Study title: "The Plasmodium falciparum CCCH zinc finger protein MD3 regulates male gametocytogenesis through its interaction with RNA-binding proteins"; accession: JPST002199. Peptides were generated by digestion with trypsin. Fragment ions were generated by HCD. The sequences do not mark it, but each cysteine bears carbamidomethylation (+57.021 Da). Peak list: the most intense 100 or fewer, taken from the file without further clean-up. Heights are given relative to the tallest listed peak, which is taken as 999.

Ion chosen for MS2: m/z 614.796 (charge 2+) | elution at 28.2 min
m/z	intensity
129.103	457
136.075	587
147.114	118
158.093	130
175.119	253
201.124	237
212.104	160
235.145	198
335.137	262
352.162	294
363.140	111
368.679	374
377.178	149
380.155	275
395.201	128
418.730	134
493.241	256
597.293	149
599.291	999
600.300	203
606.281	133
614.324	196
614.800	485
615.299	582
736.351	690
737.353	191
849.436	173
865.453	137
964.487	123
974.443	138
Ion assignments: y1 +R 175.119, y3 +YG 395.201, y5 +GF 599.291, y6 +H 736.351, y6++ 368.679, y7 +L 849.436, b4 380.155, b5 +L 493.241, y1-NH3 158.093, a4 352.162, p-NH3++ 606.281, int PN 212.104, imm. Y 136.075, y5 isotope 600.300, y6 isotope 737.353
Top hit: [Gln->pyro-Glu]-QGPNLHGFYGR, near certain
Molecular formula: C56H77N17O15
Calculated monoisotopic mass: 1227.5785 Da
Explained intensity: 58%
Backbone bonds with an ion: 5 of 10
Precursor neutral mass: 1227.577 Da